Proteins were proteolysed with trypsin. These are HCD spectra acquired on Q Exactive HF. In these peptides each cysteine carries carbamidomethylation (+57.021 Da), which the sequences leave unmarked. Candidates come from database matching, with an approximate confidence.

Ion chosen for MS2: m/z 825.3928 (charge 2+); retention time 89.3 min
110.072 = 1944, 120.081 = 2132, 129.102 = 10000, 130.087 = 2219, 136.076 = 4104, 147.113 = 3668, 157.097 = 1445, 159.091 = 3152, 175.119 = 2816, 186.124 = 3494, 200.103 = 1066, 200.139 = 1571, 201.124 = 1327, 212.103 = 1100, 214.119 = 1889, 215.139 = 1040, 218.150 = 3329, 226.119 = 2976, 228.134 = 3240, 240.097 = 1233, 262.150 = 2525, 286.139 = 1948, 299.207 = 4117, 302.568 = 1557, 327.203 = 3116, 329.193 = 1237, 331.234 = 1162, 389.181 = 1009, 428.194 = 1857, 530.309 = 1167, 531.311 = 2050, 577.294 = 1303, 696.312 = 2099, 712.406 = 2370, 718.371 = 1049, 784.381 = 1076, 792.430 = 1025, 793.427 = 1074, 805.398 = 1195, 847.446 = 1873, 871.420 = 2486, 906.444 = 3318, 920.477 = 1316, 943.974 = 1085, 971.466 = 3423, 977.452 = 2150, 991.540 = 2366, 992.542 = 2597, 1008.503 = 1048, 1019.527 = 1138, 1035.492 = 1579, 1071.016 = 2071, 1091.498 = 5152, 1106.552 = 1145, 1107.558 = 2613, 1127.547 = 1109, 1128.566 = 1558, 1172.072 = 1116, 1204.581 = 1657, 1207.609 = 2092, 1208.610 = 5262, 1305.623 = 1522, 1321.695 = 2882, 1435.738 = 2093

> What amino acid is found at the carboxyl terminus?
Arginine, symbol R.

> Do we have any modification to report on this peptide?
No, there is none to report.

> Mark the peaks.
175.12 y1+ +R
262.15 y2+ +S
577.29 y5+ +LSD
805.40 y7+ +EV
977.45 y9+ +GD
1091.50 y10+ +N
1204.58 y11+ +I
1305.62 y12+ +T
428.19 b4-H2O+
159.09 immonium W

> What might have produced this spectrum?
ASWTINGDEVLSDSR, probability 99%
Looks chimeric with: FRNDYPLIQDDDLSTGHQWR, charge 3, m/z 826.06; its peaks: b5+ 696.31, y6+ 784.38, y7+ 871.42, b7+ 906.44, b8+ 1019.53